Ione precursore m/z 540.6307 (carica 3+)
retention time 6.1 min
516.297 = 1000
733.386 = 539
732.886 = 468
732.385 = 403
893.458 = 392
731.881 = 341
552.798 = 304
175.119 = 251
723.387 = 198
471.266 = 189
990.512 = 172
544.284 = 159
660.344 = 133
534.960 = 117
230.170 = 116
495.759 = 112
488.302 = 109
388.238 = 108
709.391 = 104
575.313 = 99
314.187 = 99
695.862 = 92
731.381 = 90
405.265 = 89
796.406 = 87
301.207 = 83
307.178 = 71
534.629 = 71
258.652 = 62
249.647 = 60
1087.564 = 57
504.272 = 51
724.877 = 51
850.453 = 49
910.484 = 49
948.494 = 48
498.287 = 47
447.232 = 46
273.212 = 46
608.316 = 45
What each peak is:
ion	m/z
y(1) +R	175.119
y(4) +PAQ	471.266
y(5)++ +R	314.187
y(8) +PGE	910.484
y(9)++ +P	504.272
y(10)++ +P	552.798
y(12)++ +SQ	660.344
b(1) +(tmt)-A	301.207
b(2) +S	388.238
b(3) +Q	516.297
b(9)++	575.313
b(12)++ +PAQ	723.387
y(7)-NH3	796.406
y(8)-NH3	893.458
y(8)-NH3++	447.232
y(9)-NH3	990.512
y(9)-NH3++	495.759
y(10)-NH3	1087.564
y(10)-NH3++	544.284
y(11)-NH3++	608.316
b(3)-H2O	498.287
a(1)	273.212
a(3)	488.302
prec-H2O+++	534.629
prec-NH3+++	534.960
whole tag	230.170
Rank 1: (tmt)-ASQPPPGERPAQR
Reliability: almost certain, 99%
Modified residues: a TMT 6/10/11-plex tag on the N-terminus
Formula: C66[13C]4H115N22[15N]O21
Monoisotopic mass: 1618.8742 Da
Mass error: -2.4 ppm
Explained intensity: 63%
Bonds covered: 8 of 12
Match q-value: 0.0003
Organism: Chaetomium thermophilum
Order taken from the database: P6-E8, P10-Q12

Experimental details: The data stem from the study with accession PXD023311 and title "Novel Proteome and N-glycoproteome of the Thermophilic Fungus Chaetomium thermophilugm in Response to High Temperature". Organism(s): Thermochaetoides thermophila. The peptides result from digestion with trypsin. Setup: Q Exactive Plus, HCD.